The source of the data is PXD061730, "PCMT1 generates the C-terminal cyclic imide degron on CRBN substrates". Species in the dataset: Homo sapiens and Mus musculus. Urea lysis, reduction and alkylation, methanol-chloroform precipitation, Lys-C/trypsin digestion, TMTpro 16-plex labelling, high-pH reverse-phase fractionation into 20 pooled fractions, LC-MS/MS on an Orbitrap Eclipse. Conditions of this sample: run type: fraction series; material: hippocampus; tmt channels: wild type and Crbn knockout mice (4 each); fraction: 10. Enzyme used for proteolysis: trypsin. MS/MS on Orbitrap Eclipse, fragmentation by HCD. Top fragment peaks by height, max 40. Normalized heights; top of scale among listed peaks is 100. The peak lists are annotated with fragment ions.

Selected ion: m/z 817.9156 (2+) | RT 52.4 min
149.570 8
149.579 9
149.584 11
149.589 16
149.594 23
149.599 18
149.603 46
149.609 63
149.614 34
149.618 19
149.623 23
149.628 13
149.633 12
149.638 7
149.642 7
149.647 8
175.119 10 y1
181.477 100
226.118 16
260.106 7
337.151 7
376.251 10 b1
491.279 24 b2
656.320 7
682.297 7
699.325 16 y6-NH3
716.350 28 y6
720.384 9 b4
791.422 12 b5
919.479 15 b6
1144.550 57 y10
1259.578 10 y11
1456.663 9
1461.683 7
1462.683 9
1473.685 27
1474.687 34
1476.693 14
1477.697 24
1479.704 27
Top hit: (tmtpro)-ADTQAQPQMQGR (secure)
Modified residues: a TMTpro tag on the N-terminus
Intensity explained: 24%
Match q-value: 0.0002
Protein match: Protein bassoon (Bsn, O88737)
Species: Mus musculus
Observed mass: 1633.817 Da
Order not shown by the fragments: T3-Q4, P7-G11